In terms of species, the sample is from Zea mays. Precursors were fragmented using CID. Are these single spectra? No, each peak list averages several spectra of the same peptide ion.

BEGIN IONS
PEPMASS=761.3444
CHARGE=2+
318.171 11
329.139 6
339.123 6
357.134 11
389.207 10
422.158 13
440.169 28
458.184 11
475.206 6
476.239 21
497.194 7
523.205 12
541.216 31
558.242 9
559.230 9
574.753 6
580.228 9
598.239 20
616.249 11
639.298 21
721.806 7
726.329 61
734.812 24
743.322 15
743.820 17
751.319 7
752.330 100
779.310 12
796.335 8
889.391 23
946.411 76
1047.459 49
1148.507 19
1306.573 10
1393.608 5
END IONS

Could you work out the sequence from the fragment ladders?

With m/z 761.3444 and charge 2+, the precursor has a neutral mass of 1520.674 Da.

y series, C-terminal end first, starting from the mass of water plus a proton (19.018):
y? 318.171: +299.153 = a gap consistent with L/I + W
y? 389.207: +71.036 = A
y? 476.239: +87.032 = S
y? 639.298: +163.059 = Y
y? 726.329: +87.031 = S
y? 889.391: +163.062 = Y
y? 946.411: +57.020 = G
y? 1047.459: +101.048 = T
y? 1148.507: +101.048 = T
y? 1306.573: +158.066 = a gap consistent with A + S, or G + T
y? 1393.608: +87.035 = S
Final y -> MH+: 128.07 = Q

b series | from N-terminus | start H+ (1.007):
b? 475.206: +474.199 = an unresolved gap
b? 796.335: +321.129 = an unresolved gap

These steps get as far as QS[gap 158.066]TTGYSYSA[gap 299.153], leaving the gaps open.

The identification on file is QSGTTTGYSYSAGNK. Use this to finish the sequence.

GT accounts for the 158.066 gap (calc. 158.069).
GNK accounts for the 299.153 gap (calc. 299.159).
Its calculated mass is 1520.674 Da, and the precursor gives 1520.674.

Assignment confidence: high
Peak labels: 318.17 y3 | 357.13 b4-NH3 | 389.21 y4 | 458.18 b5-NH3 | 475.21 b5 | 476.24 y5 | 558.24 b6-H2O | 559.23 b6-NH3 | 574.75 y11(2+) | 616.25 b7-NH3 | 639.30 y6 | 726.33 y7 | 752.33 prec-H2O(2+) | 779.31 b8-NH3 | 796.34 b8 | 889.39 y8 | 946.41 y9 | 1047.46 y10 | 1148.51 y11 | 1306.57 y13 | 1393.61 y14